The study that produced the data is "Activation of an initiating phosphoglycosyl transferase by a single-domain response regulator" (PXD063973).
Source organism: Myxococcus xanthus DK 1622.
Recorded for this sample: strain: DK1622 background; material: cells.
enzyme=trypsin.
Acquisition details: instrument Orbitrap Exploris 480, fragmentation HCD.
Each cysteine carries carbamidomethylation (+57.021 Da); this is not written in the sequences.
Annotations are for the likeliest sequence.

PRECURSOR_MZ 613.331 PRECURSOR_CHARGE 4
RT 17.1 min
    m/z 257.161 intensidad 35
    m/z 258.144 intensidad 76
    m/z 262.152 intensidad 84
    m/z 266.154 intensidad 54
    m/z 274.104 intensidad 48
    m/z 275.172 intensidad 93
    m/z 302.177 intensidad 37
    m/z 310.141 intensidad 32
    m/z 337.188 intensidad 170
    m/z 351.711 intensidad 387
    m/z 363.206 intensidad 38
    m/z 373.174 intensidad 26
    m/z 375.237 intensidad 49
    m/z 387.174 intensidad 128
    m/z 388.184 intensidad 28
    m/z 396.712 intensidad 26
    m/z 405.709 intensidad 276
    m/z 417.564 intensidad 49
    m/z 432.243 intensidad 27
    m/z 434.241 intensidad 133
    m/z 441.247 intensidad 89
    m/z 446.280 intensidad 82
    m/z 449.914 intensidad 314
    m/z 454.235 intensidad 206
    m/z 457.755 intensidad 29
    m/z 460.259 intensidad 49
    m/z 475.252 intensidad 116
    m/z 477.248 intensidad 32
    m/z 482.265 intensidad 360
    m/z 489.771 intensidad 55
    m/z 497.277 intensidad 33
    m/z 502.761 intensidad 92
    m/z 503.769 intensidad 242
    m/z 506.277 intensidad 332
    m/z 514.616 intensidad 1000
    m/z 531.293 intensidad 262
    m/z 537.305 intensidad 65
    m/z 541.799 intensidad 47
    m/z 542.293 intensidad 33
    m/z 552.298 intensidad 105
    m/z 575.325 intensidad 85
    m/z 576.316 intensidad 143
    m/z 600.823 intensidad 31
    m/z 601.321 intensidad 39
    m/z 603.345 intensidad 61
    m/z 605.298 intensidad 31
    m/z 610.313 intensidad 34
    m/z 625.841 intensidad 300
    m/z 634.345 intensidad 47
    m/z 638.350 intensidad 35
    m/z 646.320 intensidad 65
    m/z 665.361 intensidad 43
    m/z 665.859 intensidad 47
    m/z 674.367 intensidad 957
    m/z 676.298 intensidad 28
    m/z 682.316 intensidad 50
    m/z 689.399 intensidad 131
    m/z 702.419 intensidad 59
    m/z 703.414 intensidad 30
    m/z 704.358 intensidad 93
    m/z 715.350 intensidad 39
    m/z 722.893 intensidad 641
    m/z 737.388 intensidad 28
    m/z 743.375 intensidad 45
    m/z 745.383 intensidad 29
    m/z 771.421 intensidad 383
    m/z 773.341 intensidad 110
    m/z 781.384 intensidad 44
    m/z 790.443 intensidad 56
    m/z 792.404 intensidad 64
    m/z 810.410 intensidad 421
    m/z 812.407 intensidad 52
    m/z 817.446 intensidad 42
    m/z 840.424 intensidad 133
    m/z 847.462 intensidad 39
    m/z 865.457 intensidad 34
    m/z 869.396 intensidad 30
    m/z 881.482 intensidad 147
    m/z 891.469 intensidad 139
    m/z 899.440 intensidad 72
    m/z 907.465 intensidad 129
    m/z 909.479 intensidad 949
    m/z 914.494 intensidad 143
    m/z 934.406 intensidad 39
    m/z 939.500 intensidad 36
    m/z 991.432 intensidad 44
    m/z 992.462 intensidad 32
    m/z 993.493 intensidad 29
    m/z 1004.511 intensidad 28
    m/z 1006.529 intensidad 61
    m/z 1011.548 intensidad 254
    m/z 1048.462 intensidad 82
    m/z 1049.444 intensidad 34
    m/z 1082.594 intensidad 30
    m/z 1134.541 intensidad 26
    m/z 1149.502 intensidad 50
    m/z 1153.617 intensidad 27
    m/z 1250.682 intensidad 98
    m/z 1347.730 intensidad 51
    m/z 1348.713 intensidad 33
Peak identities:
514.616 y15³⁺
674.367 y13²⁺
909.479 b9
722.893 y14²⁺
810.410 b8
351.711 y6²⁺
771.421 y15²⁺
482.265 y14³⁺
506.277 y9²⁺
449.914 y13³⁺
625.841 y12²⁺
405.709 b8²⁺
531.293 internal PPPPAA
1011.548 y9
503.769 b10²⁺
337.188 internal PPAA
881.482 a9
914.494 y8
891.469 b9-H2O
434.241 internal PPPAA
475.252 y4
552.298 b11²⁺
1250.682 y12
275.172 y2
258.144 y2-NH3
537.305 internal PPDVK
792.404 b8-H2O
603.345 y5
1006.529 b10
702.419 y6
1347.730 y13
417.564 y12³⁺
460.259 internal PPPPA
274.104 internal TGD
665.859 y13-NH3²⁺
541.799 y10²⁺
665.361 y13-H2O²⁺
817.446 y7
601.321 b12²⁺ 13C
363.206 internal PPPA
302.177 y5²⁺
257.161 y2-H2O
497.277 y9-H2O²⁺
310.141 internal PPD
600.823 b12²⁺
1082.594 y10
457.755 y8²⁺
1153.617 y11
373.174 internal TGDV
Candidates:
1. KHASLTGDVPPPPAAPPDVKAEQK, confident
Elemental formula: C109H176N30O34 | Monoisotopic mass: 2449.2965 Da | Intensity explained: 76% | Bond coverage: 14 of 23 | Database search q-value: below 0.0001 | Source protein: Uncharacterized protein (MXAN_2454, Q1D9J9) | Taxon: Myxococcus xanthus | Neutral mass: 2449.295 Da | Stretches of unproven order: K1-D8, A21-E22, Q23-K24